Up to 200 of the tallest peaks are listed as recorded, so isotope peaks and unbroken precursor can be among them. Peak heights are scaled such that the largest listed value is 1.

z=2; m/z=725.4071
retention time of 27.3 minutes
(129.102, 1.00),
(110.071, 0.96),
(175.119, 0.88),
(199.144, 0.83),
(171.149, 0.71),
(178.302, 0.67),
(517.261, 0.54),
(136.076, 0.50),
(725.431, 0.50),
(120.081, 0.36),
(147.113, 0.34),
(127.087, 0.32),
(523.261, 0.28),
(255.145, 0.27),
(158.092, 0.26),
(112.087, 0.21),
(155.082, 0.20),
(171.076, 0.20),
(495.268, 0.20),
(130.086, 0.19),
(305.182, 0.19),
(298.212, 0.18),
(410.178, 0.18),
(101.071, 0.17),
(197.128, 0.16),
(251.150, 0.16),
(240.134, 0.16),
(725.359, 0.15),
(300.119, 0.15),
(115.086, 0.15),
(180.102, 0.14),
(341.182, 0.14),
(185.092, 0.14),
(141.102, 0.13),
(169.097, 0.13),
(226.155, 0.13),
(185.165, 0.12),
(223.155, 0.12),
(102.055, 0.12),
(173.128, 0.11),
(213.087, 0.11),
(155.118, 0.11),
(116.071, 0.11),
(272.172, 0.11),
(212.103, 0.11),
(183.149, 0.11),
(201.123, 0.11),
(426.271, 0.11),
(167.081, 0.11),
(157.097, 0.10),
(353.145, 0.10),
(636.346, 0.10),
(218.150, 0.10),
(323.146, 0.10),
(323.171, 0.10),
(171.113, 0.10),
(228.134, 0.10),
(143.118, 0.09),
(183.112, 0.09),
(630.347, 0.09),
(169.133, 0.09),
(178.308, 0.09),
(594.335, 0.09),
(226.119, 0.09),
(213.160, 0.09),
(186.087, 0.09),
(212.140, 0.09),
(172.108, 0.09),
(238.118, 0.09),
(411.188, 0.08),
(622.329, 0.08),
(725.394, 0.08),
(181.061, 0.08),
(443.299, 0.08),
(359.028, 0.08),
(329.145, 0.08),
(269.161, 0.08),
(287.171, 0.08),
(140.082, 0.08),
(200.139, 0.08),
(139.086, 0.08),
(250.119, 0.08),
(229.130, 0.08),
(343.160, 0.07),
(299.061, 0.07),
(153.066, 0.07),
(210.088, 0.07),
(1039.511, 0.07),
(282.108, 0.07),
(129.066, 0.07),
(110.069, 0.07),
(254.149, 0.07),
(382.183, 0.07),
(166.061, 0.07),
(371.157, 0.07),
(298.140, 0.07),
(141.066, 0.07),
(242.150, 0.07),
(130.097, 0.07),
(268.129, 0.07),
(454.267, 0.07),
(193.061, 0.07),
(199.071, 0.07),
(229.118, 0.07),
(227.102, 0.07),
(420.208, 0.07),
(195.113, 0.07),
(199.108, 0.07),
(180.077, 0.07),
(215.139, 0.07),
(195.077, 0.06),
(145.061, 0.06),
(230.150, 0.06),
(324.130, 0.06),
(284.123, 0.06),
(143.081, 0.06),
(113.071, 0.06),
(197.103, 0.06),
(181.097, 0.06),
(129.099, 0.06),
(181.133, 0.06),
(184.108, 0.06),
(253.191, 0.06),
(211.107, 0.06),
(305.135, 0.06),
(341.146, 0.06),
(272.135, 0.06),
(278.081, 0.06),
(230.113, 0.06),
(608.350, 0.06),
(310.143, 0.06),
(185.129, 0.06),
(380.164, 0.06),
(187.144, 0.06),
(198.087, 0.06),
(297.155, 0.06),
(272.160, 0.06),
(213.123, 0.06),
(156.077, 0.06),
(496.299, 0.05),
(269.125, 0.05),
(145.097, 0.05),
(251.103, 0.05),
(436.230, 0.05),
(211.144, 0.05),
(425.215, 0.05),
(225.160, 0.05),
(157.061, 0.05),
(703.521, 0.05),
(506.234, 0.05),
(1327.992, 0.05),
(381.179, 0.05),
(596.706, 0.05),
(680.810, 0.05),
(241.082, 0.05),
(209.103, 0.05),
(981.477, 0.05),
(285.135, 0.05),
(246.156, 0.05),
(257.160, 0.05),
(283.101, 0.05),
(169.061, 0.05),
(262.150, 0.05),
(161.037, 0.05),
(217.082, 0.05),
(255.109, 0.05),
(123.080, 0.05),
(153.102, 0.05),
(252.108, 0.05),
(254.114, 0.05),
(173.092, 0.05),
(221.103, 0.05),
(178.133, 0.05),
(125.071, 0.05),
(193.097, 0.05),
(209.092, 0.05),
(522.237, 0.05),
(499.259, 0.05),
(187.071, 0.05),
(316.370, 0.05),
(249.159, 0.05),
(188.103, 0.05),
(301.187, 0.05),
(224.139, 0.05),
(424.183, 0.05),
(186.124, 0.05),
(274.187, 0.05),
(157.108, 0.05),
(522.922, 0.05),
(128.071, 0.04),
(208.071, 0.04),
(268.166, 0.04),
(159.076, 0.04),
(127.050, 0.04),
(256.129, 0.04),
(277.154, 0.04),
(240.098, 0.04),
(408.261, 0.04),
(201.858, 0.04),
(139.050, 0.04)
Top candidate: VVVLSGQHLPDSAK
Match probability: 0.99
Monoisotopic mass: 1448.7987 Da; Precursor error: +0.6 ppm; Explained intensity: 28%; Bond coverage: 9 of 13; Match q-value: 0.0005; Species: Scylla paramamosain; Residues whose order the peaks leave open: S5-H8
Peaks accounted for: Imm-Q at 101.071, Imm-H at 110.071, y1-H2O+ at 129.102, y1-NH3+ at 130.086, y1+ at 147.113, a2+ at 171.149, b2-H2O+ at 181.133, b2+ at 199.144, y2-H2O+ at 200.139, y2-NH3+ at 201.123, y2+ at 218.150, int(PDS-H2O) at 282.108, y3-H2O+ at 287.171, b3+ at 298.212, int(PDS) at 300.119, y3+ at 305.182, int(GQH) at 323.146, int(PDSA) at 371.157, int(SGQH) at 410.178, y4+ at 420.208, int(GQHL) at 436.230, y5+ at 517.261, y6+ at 630.347, y10+ at 1039.511

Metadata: This one is from Scylla paramamosain. Protein cleavage by trypsin. Fragmentation by HCD; spectra measured on Orbitrap Fusion Lumos.